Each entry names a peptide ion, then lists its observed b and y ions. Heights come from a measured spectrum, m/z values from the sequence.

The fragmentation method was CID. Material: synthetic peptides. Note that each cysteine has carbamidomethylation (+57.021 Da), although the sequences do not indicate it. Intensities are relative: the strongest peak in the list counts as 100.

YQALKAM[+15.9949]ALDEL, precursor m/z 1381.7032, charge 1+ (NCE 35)
476.250	7	b4
604.345	7	b5
675.382	33	b6
778.365	4	y7
822.418	17	b7
893.455	22	b8
906.460	24	y8
1006.539	50	b9
1019.544	17	y9
1090.581	22	y10
1121.566	100	b10
1218.640	2	y11
1250.609	100	b11

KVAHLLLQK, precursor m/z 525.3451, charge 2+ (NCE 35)
218.637	4	b4^2
228.171	8	b2
251.173	2	y4^2
275.171	9	y2
299.208	7	b3
307.715	3	y5^2
331.721	12	b6^2
376.245	21	y6^2
388.255	33	y3
411.763	32	y7^2
436.267	17	b4
452.292	26	b8^2
461.298	60	y8^2
501.340	36	y4
549.351	20	b5
614.424	38	y5
662.435	22	b6
751.482	39	y6
775.519	41	b7
822.520	100	y7
903.577	53	b8
921.588	58	y8

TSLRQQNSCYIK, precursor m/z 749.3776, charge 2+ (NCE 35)
260.197	20	y2
357.698	5	b6^2
414.720	4	b7^2
423.260	28	y3
456.716	1	y7^2
458.272	36	b4
520.745	12	y8^2
538.251	21	b9^2
583.291	22	y4
586.331	15	b5
598.796	7	y9^2
619.783	24	b10^2
655.338	15	y10^2
670.323	29	y5
676.325	12	b11^2
698.854	5	y11^2
714.389	34	b6
784.366	23	y6
828.432	40	b7
912.424	10	y7
915.464	32	b8
1040.483	20	y8
1075.495	50	b9
1196.584	4	y9
1238.558	96	b10
1351.642	100	b11

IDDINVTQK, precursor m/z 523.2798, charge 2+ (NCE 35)
229.118	27	b2
275.171	4	y2
344.145	26	b3
376.219	42	y3
409.224	1	y7^2
457.229	14	b4
466.738	1	y8^2
475.287	15	y4
571.272	7	b5
589.330	72	y5
670.341	18	b6
702.414	21	y6
771.388	3	b7
817.441	100	y7
899.447	6	b8
932.468	32	y8

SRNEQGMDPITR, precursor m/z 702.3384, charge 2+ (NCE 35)
486.303	83	y4
487.226	15	b4
580.772	1	y10^2
601.330	1	y5
615.284	1	b5
672.306	2	b6
789.392	2	y7
917.451	5	y8
918.373	100	b8
1046.494	1	y9
1128.510	2	b10
1160.536	1	y10

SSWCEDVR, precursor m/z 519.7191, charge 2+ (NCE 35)
175.119	17	y1
274.187	83	y2
361.151	8	b3
389.214	12	y3
476.203	17	y7^2
650.224	6	b5
678.288	100	y5
765.251	42	b6
864.367	48	y6

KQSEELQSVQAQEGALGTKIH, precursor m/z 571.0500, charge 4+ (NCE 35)
334.708	1	y6^2
344.193	6	b3
358.185	7	b6^2
398.737	2	y8^2
418.226	4	y12^3
422.214	10	b7^2
451.249	11	y13^3
463.259	1	y9^2
465.730	7	b8^2
473.235	2	b4
480.260	11	y14^3
498.303	2	y4
515.264	8	b9^2
522.946	11	y15^3
527.288	6	y10^2
555.325	5	y5
560.641	3	y16^3
562.807	100	y11^2
602.278	16	b5
603.655	6	y17^3
614.812	5	b11^2
626.836	90	y12^2
671.680	1	b19^3
676.370	38	y13^2
715.362	14	b6
718.366	2	y20^3
719.886	84	y14^2
783.915	19	y15^2
843.421	5	b7
930.453	3	b8
1029.521	1	b9

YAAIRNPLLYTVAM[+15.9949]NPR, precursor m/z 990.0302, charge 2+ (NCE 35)
306.145	10	b3
386.215	14	y3
419.229	7	b4
506.801	5	b9^2
533.250	10	y4
540.779	24	y9^2
575.330	74	b5
588.332	2	b10^2
597.321	12	y10^2
604.287	17	y5
638.856	5	b11^2
688.390	5	b12^2
689.373	83	b6
702.869	7	y12^2
703.356	17	y6
723.909	12	b13^2
780.919	12	y13^2
786.426	12	b7
804.403	38	y7
837.461	26	y14^2
854.448	10	b15^2
872.980	14	y15^2
899.510	31	b8
902.974	7	b16^2
908.499	17	y16^2
967.467	90	y8
1012.594	45	b9
1080.551	14	y9
1175.657	36	b10
1193.635	10	y10
1276.705	14	b11
1290.688	100	y11
1375.773	43	b12
1404.730	55	y12
1446.810	31	b13
1593.846	12	b14
1707.889	29	b15
1804.941	10	b16

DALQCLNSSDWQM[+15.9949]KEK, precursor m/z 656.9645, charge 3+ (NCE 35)
300.155	8	b3
428.214	3	b4
551.286	5	y4
577.761	4	y9^2
588.245	3	b5
634.782	15	y10^2
691.324	17	y11^2
701.329	1	b6
771.340	81	y12^2
835.369	100	y13^2
891.911	40	y14^2

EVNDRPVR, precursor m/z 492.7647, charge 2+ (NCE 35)
175.119	9	y1
229.118	2	b2
264.174	100	y4^2
321.688	2	y5^2
343.161	1	b3
371.240	4	y3
378.709	3	y6^2
428.243	19	y7^2
458.188	16	b4
527.341	51	y4
642.368	2	y5
756.411	1	y6
810.410	7	b7